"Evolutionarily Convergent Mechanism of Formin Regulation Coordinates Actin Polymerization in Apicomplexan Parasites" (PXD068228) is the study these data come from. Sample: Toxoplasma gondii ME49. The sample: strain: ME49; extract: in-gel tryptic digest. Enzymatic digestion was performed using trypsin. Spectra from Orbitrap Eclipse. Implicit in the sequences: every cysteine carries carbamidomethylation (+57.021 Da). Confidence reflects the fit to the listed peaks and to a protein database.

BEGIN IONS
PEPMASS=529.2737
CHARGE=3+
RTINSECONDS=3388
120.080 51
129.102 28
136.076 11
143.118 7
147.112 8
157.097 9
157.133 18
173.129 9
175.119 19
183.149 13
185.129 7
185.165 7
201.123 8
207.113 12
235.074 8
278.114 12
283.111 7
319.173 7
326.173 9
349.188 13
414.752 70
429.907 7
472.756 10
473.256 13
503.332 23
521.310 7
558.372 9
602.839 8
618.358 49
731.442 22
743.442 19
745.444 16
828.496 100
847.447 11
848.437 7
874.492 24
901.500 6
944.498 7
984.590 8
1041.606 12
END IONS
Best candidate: FSM[Oxidation]YGGVPLDSIKR
ID confidence: high, 99%
Next best: none in contention
Mods: oxidation on M3; Molecular formula: C71H112N18O21S; Mass error: +1.4 ppm; Share of listed intensity explained: 69%; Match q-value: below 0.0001; Protein match: Arginine decarboxylase (TGME49_280700, A0A125YK43); Location: 599-612; Precursor neutral mass: 1584.799 Da
Peak identities: 120.080 [immonium F]; 129.102 [GV-CO internal]; 136.076 [immonium Y]; 157.097 [GV internal]; 173.129 [SI-CO internal]; 175.119 [y1]; 201.123 [SI internal]; 207.113 [a2]; 235.074 [SM[Oxidation] internal]; 278.114 [YGG internal]; 326.173 [PLD internal]; 414.752 [y7^2]; 503.332 [y4]; 521.310 [y10^2]; 602.839 [y11^2]; 618.358 [y5]; 731.442 [y6]; 828.496 [y7]; 984.590 [y9]; 1041.606 [y10]